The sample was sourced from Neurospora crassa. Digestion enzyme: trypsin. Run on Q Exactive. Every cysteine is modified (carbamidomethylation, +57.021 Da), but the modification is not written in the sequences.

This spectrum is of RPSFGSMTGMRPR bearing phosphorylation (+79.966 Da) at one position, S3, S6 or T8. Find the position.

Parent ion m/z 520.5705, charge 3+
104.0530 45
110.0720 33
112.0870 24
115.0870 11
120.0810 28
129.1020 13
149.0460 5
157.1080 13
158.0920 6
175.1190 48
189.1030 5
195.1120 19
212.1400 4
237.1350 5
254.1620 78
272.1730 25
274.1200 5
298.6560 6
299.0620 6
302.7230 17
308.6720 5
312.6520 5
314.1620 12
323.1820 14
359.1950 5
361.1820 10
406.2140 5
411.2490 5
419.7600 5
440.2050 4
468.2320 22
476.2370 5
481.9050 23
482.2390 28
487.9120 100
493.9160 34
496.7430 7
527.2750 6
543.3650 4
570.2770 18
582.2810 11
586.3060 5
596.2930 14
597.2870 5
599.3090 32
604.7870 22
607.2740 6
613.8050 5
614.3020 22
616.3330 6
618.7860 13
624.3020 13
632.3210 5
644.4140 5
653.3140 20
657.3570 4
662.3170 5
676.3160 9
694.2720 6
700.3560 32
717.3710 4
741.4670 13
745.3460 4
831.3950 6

Site = S3; peptide = RPS[+79.9663]FGSMTGMRPR. The modification must be on S3, not on S6, to fit y8(2+) at 468.2320, y9(2+) at 496.7430 and y10(2+) at 570.2770. y8(2+) at 468.2320, y9(2+) at 496.7430 and y10(2+) at 570.2770: consistent with S3, not with T8.

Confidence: almost certain, 99%
Ion assignments: 487.9120 [precursor-98(3+)] | 254.1620 [b2] | 175.1190 [y1] | 104.0530 [imm. M] | 599.3090 [y5-17] | 700.3560 [y6-17] | 120.0810 [imm. F] | 272.1730 [y2] | 112.0870 [imm. R-17] | 604.7870 [y11-98(2+)] | 468.2320 [y8(2+)] | 614.3020 [b6-98] | 653.3140 [y12-98(2+)] | 570.2770 [y10(2+)] | 323.1820 [b3-98] | 157.1080 [y1-18] | 496.7430 [y9(2+)] | 158.0920 [y1-17] | 831.3950 [y7-17] | 694.2720 [b6-18] | 527.2750 [b5-98] | 616.3330 [y5] | 359.1950 [y6(2+)] | 411.2490 [y3-17] | 308.6720 [y5(2+)] | 237.1350 [b2-17] | 745.3460 [b7-98]